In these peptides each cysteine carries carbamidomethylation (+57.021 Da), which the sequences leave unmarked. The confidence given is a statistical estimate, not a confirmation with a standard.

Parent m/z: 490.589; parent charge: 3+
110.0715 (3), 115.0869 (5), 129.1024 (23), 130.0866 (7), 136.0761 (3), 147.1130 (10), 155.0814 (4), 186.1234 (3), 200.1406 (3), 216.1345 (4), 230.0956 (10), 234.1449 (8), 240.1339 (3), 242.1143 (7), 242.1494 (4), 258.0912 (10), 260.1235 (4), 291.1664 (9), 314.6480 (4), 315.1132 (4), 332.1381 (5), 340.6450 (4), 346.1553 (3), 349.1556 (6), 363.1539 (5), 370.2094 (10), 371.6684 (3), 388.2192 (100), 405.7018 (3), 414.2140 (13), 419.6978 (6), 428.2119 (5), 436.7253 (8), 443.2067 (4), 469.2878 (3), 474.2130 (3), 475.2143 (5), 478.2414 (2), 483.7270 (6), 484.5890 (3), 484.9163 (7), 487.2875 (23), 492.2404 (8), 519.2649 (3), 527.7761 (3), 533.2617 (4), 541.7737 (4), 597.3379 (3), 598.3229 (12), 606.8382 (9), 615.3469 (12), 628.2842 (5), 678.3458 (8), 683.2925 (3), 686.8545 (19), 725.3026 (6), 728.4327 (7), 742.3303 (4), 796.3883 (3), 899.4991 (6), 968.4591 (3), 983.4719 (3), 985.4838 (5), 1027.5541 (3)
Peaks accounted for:
m/z 147.1130: y1 +K
m/z 234.1449: y2 +S
m/z 291.1664: y3 +G
m/z 388.2192: y4 +P
m/z 487.2875: y5 +V
m/z 615.3469: y6 +Q
m/z 728.4327: y7 +L
m/z 899.4991: y9 +GN
m/z 1027.5541: y10 +Q
m/z 606.8382: y12^2 +GK
m/z 686.8545: y13^2 +C
m/z 258.0912: b2 +PC
m/z 315.1132: b3 +G
m/z 443.2067: b4 +K
m/z 628.2842: b6 +QG
m/z 314.6480: b6^2
m/z 742.3303: b7 +N
m/z 371.6684: b7^2
m/z 428.2119: b8^2 +L
m/z 983.4719: b9 +Q
m/z 492.2404: b9^2
m/z 541.7737: b10^2 +V
m/z 129.1024: y1-H2O
m/z 130.0866: y1-NH3
m/z 216.1345: y2-H2O
m/z 370.2094: y4-H2O
m/z 597.3379: y6-H2O
m/z 598.3229: y6-NH3
m/z 678.3458: y13-NH3^2
m/z 725.3026: b7-NH3
m/z 363.1539: b7-NH3^2
m/z 419.6978: b8-NH3^2
m/z 483.7270: b9-NH3^2
m/z 533.2617: b10-NH3^2
m/z 230.0956: a2
m/z 484.5890: parent-H2O^3
m/z 484.9163: parent-NH3^3
m/z 155.0814: PG internal
m/z 186.1234: GK internal
m/z 242.1143: PGS internal
m/z 242.1494: LQ internal
m/z 346.1553: CGK internal
m/z 474.2130: CGKQ internal
Candidate: PCGKQGNLQVPGSK (confidence 99%)
Mods: only the fixed ones | Calculated mass: 1468.7456 Da | Explained intensity: 82% | Stretches of unproven order: none

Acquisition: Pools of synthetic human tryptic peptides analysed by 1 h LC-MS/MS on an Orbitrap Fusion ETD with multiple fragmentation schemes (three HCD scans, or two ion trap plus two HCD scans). Conditions of this sample: run type: standard. Peptides were fragmented with HCD. No biological sample was used; the peptides were synthesised.